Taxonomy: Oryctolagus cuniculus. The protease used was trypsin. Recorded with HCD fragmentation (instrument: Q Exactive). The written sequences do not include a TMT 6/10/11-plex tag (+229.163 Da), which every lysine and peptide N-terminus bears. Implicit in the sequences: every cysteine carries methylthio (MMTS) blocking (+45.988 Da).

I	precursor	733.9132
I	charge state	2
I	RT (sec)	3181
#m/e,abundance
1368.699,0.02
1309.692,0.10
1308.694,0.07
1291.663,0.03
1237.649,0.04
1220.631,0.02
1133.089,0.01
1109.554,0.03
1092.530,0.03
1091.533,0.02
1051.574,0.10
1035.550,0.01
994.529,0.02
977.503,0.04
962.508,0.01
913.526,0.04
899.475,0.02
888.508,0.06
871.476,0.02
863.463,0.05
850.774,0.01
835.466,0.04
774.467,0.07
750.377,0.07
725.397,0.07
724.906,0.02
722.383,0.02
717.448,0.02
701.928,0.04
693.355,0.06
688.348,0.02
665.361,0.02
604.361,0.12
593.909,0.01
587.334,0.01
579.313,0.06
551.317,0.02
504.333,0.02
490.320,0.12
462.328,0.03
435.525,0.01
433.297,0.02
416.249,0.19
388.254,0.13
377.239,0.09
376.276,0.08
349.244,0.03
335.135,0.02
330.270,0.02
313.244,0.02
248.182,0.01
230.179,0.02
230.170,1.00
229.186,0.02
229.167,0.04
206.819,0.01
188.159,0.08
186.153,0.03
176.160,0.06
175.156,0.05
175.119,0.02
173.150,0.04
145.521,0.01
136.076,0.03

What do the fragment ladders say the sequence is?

The precursor ion (m/z 733.9132, charge 2+) has a neutral mass of 1465.812 Da.

For the y series, read from the C-terminus and start from water plus a proton (19.018):
y1 376.276: +357.258 = K(+229.16)
y2 490.320: +114.044 = N
y3 604.361: +114.041 = N
y4 717.448: +113.087 = L/I
y5 774.467: +57.019 = G
y6 888.508: +114.041 = N
y7 1051.574: +163.066 = Y
Last y ion to whole peptide (MH+): 415.25 = W with the terminal +229.16

b fragments, read from the N-terminus, starting with one proton (1.007):
b1 416.249: +415.242 = W with the terminal +229.16
b2 579.313: +163.064 = Y
b3 693.355: +114.042 = N
b4 750.377: +57.022 = G
b5 863.463: +113.086 = L/I
b6 977.503: +114.040 = N
MH+ less water exceeds the last b ion by 471.31, corresponding to a gap that fits K(+229.16) + N (order open)

The peptide matched here is WYNGINNK; its mass is calculated as 1465.808 Da. The ladders do not distinguish L from I.

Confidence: 99%
What each peak is: 136.076 imm. Y, 230.170 whole tag, 335.135 int. YNG, 376.276 y1, 388.254 a1, 416.249 b1, 490.320 y2, 551.317 a2, 579.313 b2, 587.334 y3-NH3, 604.361 y3, 665.361 a3, 693.355 b3, 717.448 y4, 722.383 a4, 724.906 precursor-H2O++, 725.397 precursor-NH3++, 750.377 b4, 774.467 y5, 835.466 a5, 863.463 b5, 871.476 y6-NH3, 888.508 y6, 977.503 b6, 1051.574 y7